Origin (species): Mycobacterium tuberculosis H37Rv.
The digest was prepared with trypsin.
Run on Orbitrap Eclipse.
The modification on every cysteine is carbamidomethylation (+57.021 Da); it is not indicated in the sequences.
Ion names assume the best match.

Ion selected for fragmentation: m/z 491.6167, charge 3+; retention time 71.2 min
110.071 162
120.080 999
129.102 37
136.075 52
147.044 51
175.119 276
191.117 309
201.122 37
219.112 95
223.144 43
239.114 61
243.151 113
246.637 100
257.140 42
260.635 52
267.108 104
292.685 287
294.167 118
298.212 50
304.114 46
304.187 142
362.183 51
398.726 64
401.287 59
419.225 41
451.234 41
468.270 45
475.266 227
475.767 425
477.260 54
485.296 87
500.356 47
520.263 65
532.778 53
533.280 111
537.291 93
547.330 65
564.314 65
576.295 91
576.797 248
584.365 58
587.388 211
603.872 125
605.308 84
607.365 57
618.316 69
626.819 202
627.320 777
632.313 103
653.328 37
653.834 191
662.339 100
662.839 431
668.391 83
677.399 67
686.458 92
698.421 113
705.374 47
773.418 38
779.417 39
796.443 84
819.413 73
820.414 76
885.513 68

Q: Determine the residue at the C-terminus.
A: That is arginine (R).

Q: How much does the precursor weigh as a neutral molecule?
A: Applying (m/z − 1.00728) × 3 yields 1471.828 Da.

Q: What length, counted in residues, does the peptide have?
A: 13 amino acid residues.

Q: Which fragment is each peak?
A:
175.119: y1
485.296: y4
243.151: y4^2
584.365: y5
292.685: y5^2
796.443: y7
398.726: y7^2
547.330: y10^2
603.872: y11^2
668.391: y12^2
267.108: b2
451.234: b4
564.314: b5
677.399: b6
468.270: y4-17
779.417: y7-17
362.183: b3-18
239.114: a2
298.212: LAL internal
110.071: immonium H

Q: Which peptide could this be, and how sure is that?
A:
* HELALLPDVPGRR [0.99]